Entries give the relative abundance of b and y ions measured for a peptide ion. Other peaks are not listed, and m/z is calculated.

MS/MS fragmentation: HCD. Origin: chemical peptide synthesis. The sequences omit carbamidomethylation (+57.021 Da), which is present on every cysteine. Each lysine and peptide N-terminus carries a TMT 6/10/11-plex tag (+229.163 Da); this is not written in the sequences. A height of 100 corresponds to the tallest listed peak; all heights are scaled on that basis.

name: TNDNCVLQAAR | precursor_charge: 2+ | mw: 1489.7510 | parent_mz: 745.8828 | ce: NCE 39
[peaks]
175.119  100 y1
246.156  14 y2
317.193  21 y3
331.218  30 b1
445.252  25 y4
558.336  12 y5
560.288  51 b3
657.404  6 y6
674.331  16 b4
834.361  31 b5
931.478  44 y8
933.430  28 b6
1046.514  21 b7
1160.548  11 y10
1174.572  6 b8
1245.609  3 b9
1316.647  6 b10

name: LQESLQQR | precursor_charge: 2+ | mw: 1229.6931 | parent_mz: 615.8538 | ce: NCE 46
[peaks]
175.119  100 y1
303.178  15 y2
343.254  64 b1
431.236  13 y3
471.313  57 b2
544.320  9 y4
600.355  79 b3
631.352  31 y5
687.387  81 b4
760.395  9 y6
800.472  12 b5
888.453  12 y7
928.530  7 b6

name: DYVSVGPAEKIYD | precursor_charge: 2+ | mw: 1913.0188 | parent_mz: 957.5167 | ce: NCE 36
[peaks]
345.197  100 b1
508.260  79 b2
607.329  51 b3
694.361  69 b4
752.924  51 b10++
767.450  23 y4
793.429  31 b5
809.466  20 b11++
850.451  32 b6
890.998  15 b12++
896.493  16 y5
1064.583  21 y7
1121.604  47 y8
1147.583  10 b9
1220.672  8 y9
1307.704  25 y10

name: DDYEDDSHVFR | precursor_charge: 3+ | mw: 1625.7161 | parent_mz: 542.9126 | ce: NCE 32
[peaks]
175.119  56 y1
279.661  61 y4++
322.187  48 y2
323.177  74 y5++
345.197  4 b1
380.690  30 y6++
421.256  100 y3
438.204  23 y7++
460.224  76 b2
502.725  5 y8++
558.315  44 y4
584.257  7 y9++
603.741  16 b8++
623.287  70 b3
645.347  36 y5
752.330  39 b4
760.374  19 y6
867.357  39 b5
875.401  27 y7
982.384  71 b6
1004.443  8 y8
1069.416  38 b7

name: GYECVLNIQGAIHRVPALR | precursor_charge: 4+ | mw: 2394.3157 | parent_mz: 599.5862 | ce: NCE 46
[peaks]
175.119  67 y1
287.192  22 b1
288.203  5 y2
356.235  3 y6++
424.764  7 y7++
450.255  62 b2
456.293  30 y4
481.306  4 y8++
516.825  4 y9++
545.336  24 y10++
555.361  23 y5
579.298  89 b3
609.365  34 y11++
665.907  20 y12++
711.462  4 y6
722.928  27 y13++
739.328  100 b4
779.470  13 y14++
838.397  30 b5
951.481  7 b6
1065.524  7 b7

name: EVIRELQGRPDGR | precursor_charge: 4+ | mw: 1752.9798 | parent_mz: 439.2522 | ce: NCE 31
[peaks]
175.119  13 y1
222.614  16 y4++
232.140  85 y2
300.664  1 y5++
329.175  7 y6++
347.167  8 y3
359.213  20 b1
364.237  15 b4++
393.204  8 y7++
395.215  2 y10+++
428.758  22 b5++
432.909  3 y11+++
437.596  43 b9+++
444.220  46 y4
449.746  21 y8++
458.281  43 b2
465.932  21 y12+++
469.947  2 b10+++
485.300  22 b6++
508.289  100 b11+++
514.268  32 y9++
527.297  10 b12+++
549.329  23 b7++
571.365  9 b3
577.840  18 b8++

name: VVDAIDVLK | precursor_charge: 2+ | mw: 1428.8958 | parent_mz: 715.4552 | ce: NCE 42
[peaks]
329.239  100 b1
376.276  77 y1
428.307  28 b2
489.360  39 y2
543.334  95 b3
588.428  41 y3
614.371  39 b4
703.455  20 y4
727.455  13 b5
816.539  7 y5
842.482  54 b6
887.576  14 y6
941.551  12 b7
1002.603  7 y7
1054.635  5 b8
1101.672  9 y8

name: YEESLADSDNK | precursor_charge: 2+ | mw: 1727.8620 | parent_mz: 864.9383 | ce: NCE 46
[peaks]
376.276  40 y1
393.234  93 b1
490.319  66 y2
522.276  100 b2
605.346  8 y3
651.319  88 b3
692.378  22 y4
738.351  65 b4
807.405  6 y5
851.435  14 b5
878.442  6 y6
922.472  6 b6
991.526  2 y7
1037.499  11 b7
1078.558  2 y8
1239.558  3 b9

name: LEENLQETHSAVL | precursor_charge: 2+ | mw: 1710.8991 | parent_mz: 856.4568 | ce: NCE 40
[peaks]
231.170  4 y2
343.254  21 b1
472.297  30 b2
526.298  2 y5
601.339  33 b3
662.341  5 b9++
705.857  6 b10++
715.382  100 b4
828.466  50 b5
956.525  34 b6
1085.568  29 b7
1186.615  16 b8

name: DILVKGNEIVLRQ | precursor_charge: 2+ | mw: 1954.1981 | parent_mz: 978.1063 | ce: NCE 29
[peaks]
147.076  4 y1
303.178  8 y2
345.197  43 b1
416.262  8 y3
458.281  25 b2
515.330  9 y4
571.365  30 b3
599.882  1 b7++
628.414  17 y5
643.393  12 y9++
664.403  16 b8++
670.434  20 b4
692.927  10 y10++
720.945  17 b9++
749.469  12 y11++
757.457  4 y6
770.479  28 b10++
806.011  100 y12++
827.021  16 b11++
871.500  4 y7
905.072  48 b12++
928.521  30 y8
1027.692  12 b5
1084.713  2 b6
1198.756  2 b7
1285.779  15 y9
1327.799  8 b8
1384.847  11 y10
1440.883  4 b9
1497.931  9 y11
1539.951  3 b10
1611.016  6 y12

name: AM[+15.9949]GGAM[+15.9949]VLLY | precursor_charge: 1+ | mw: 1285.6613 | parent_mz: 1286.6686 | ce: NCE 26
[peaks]
301.207  5 b1
448.243  9 b2
505.264  4 b3
562.286  7 b4
633.323  16 b5
780.358  18 b6
879.427  42 b7
986.469  4 y9
992.511  69 b8
1105.595  100 b9

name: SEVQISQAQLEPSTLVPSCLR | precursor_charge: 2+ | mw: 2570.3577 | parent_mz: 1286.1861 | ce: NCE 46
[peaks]
175.119  19 y1
288.203  5 y2
317.202  33 b1
446.245  100 b2
448.234  4 y3
535.266  2 y4
545.313  42 b3
632.318  13 y5
673.372  47 b4
731.387  3 y6
786.456  10 b5
844.471  2 y7
873.488  5 b6
1001.547  2 b7
1072.584  2 b8
1129.603  6 y10